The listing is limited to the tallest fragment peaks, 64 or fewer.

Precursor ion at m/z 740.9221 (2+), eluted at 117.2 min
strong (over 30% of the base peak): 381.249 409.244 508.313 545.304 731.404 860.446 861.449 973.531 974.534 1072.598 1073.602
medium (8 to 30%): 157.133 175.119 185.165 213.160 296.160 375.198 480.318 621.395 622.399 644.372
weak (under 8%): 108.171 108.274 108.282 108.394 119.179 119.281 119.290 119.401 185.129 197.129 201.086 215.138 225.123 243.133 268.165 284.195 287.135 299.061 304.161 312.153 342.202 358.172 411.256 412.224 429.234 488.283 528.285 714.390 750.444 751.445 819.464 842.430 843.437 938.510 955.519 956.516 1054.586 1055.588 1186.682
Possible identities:
1. (-17.03)-QLAIVLESVGLAER (prob. 99%)
PTMs: cyclisation to pyroglutamate on the N-terminus
Monoisotopic mass: 1479.8297 Da
Explained intensity: 65%
Cleavages seen: 12 of 13
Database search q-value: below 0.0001
Taxon: Paracoccus denitrificans
Assignments: 157.133 internal LA-CO, 175.119 y1, 185.129 internal LA, 185.165 internal IV-CO, 197.129 a2, 201.086 internal AE, 213.160 internal IV, 215.138 internal LE-CO, 225.123 b2, 243.133 internal LE, 268.165 a3, 284.195 internal AIV, 287.135 y2-NH3, 296.160 b3, 304.161 y2, 342.202 internal VLE, 358.172 y3-NH3, 375.198 y3, 381.249 a4, 409.244 b4, 429.234 internal VLES, 480.318 a5, 488.283 y4, 508.313 b5, 545.304 y5, 621.395 b6, 644.372 y6, 731.404 y7, 750.444 b7, 819.464 b8-H2O, 842.430 y8-H2O, 860.446 y8, 955.519 y9-H2O, 973.531 y9, 1054.586 y10-H2O, 1072.598 y10

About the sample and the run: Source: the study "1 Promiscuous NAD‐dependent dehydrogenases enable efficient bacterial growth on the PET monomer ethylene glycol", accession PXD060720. This sample is of Paracoccus denitrificans SD1 origin. Recorded for this sample: material: cells. The peptides result from digestion with trypsin. Setup: Orbitrap Exploris 480, HCD.